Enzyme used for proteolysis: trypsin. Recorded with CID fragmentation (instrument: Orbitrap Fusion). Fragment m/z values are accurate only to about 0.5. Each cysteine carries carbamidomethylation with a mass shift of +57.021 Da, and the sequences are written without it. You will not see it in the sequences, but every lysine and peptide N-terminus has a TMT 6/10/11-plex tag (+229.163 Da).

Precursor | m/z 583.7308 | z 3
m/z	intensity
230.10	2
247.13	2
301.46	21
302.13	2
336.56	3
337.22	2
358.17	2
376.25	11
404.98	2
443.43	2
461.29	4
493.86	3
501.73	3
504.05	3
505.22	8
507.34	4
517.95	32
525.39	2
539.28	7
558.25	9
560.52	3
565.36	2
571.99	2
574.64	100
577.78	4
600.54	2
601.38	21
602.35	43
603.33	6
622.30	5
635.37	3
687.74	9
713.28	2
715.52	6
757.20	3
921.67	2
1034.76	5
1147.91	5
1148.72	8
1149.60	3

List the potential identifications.
RLLVPILLPEK
Confidence in the match: 0.99
Next best: none in contention

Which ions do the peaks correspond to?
[(376.25, "y1+ +K"), (505.22, "y2+ +E"), (602.35, "y3+ +P"), (301.46, "y3++"), (715.52, "y4+ +L"), (921.67, "b6+"), (461.29, "b6++"), (1034.76, "b7+ +L"), (517.95, "b7++"), (1147.91, "b8+ +L"), (574.64, "b8++"), (687.74, "b10++ +PE"), (560.52, "y8-H2O++"), (577.78, "p-H2O+++"), (603.33, "y3+ isotope")]

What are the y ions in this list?
y1, y2, y3 and y4.